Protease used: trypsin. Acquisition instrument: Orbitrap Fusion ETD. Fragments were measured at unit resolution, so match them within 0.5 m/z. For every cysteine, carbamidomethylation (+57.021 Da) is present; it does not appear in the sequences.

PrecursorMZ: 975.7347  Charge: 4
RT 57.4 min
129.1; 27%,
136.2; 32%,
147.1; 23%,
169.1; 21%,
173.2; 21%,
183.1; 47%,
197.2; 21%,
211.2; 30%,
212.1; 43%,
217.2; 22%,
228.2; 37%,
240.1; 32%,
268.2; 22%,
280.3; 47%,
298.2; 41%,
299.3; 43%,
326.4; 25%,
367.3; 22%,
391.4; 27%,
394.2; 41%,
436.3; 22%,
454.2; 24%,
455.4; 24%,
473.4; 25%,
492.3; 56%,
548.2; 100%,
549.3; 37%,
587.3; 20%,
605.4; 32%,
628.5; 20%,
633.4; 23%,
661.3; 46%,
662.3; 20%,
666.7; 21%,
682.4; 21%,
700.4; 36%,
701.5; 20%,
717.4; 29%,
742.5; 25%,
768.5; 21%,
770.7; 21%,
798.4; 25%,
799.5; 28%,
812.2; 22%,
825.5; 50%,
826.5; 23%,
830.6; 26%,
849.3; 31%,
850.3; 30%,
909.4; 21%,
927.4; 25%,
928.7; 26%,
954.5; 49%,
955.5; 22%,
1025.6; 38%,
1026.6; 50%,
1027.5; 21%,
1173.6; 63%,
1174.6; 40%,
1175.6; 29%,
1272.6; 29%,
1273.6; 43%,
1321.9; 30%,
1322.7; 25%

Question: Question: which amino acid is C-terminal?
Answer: Lysine, written K.

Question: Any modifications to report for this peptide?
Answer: No, there is none to report.

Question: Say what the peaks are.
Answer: [(129.1, "y1-H2O"), (136.2, "Imm-Y"), (147.1, "y1"), (211.2, "b2-NH3"), (228.2, "b2"), (299.3, "b3"), (391.4, "y3"), (492.3, "y4"), (605.4, "y5"), (717.4, "b7"), (768.5, "y6"), (825.5, "y7"), (826.5, "y7 13C"), (830.6, "b8"), (909.4, "b9-H2O"), (927.4, "b9"), (954.5, "y8"), (955.5, "y8 13C"), (1025.6, "y9"), (1273.6, "y22++"), (1321.9, "y23++")]

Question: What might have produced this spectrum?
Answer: {"LNAASEMLPLSMPNWNSIHPFAPVEQAEGYITMLK": "99%"}